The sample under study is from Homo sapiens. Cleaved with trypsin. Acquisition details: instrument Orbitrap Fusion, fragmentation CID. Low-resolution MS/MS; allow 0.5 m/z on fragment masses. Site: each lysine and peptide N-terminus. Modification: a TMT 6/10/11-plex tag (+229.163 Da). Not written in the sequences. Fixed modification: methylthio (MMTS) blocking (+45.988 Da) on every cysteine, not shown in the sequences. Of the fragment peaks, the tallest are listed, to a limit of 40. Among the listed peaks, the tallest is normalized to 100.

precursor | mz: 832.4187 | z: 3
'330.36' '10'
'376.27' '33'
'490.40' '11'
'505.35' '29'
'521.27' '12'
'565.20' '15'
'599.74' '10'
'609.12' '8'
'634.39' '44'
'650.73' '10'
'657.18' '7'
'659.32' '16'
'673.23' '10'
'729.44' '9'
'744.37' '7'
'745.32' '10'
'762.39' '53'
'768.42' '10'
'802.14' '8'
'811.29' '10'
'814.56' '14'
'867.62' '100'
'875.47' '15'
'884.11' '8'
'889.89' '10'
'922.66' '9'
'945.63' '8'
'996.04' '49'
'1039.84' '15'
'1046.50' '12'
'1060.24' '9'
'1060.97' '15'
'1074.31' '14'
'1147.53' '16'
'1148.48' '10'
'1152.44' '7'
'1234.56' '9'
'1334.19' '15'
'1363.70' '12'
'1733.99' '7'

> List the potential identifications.
* QEIESETTSEEQIQEEK - confident

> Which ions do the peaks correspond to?
b13^2+ 867.62, y4 762.39, b15^2+ 996.04, y3 634.39, y1 376.27, y2 505.35, b8 1147.53, y5 875.47, b8-H2O^2+ 565.20, b10 1363.70, b7 1046.50, b10-H2O^2+ 673.23, b12^2+ 811.29, y4-NH3 745.32, b8 M+1 1148.48, b4 729.44, b14-H2O^2+ 922.66, b9 1234.56, y13^2+ 884.11, b6 945.63, b12-H2O^2+ 802.14, y4-H2O 744.37, b13 1733.99

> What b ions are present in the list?
b4, b6, b7, b8, b9, b10, b12, b13 and b15.

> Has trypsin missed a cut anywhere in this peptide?
Missed cleavages: none.

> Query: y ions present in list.
y1, y2, y3, y4, y5 and y13.